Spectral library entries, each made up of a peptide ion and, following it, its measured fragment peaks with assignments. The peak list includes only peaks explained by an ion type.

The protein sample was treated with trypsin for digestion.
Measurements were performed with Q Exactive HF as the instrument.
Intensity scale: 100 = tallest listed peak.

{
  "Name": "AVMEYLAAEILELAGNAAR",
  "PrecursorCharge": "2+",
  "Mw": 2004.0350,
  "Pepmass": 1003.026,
  "mass_to_charge": [171.11, 175.12, 261.09, 424.15, 431.19, 488.26, 559.29, 672.37, 778.38, 784.40, 801.42, 849.42, 914.51, 978.46, 1027.59, 1156.62, 1227.67, 1298.71, 1411.79, 1574.84],
  "ab": [12, 21, 43, 22, 18, 59, 35, 44, 16, 15, 43, 13, 98, 16, 54, 60, 85, 100, 48, 16],
  "label": ["b2", "y1", "internal ME", "internal MEY", "b4", "y5", "y6", "y7", "b7", "y8-NH3", "y8", "b8", "y9", "b9", "y10", "y11", "y12", "y13", "y14", "b15"]
}
Conf.: 0.99